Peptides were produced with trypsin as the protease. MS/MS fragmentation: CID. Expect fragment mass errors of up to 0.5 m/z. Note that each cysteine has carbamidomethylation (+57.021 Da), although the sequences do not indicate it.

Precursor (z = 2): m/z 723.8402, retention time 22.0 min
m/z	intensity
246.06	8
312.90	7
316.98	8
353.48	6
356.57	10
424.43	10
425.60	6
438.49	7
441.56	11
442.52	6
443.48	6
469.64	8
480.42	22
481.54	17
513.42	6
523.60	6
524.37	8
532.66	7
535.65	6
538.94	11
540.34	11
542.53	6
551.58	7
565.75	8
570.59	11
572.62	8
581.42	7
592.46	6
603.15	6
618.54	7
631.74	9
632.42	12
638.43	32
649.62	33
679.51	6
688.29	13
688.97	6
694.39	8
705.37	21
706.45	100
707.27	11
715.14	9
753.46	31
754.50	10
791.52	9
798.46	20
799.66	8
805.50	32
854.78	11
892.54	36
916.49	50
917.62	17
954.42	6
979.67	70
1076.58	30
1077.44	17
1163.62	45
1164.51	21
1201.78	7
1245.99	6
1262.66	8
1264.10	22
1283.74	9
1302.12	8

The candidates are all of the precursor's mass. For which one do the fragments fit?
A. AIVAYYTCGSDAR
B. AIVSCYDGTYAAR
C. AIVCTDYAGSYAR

Option B.

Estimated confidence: very strong
Ions assigned: 480.42 y4 | 513.42 b5-H2O | 538.94 y9^2 | 581.42 y5 | 631.74 y11^2 | 638.43 y6 | 679.51 y12-H2O^2 | 688.29 y12^2 | 694.39 b6 | 715.14 prec-H2O^2 | 753.46 y7 | 754.50 y7+i | 791.52 b7-H2O | 916.49 y8 | 917.62 y8+i | 1076.58 y9 | 1077.44 y9+i | 1163.62 y10 | 1164.51 y10+i | 1201.78 b11 | 1262.66 y11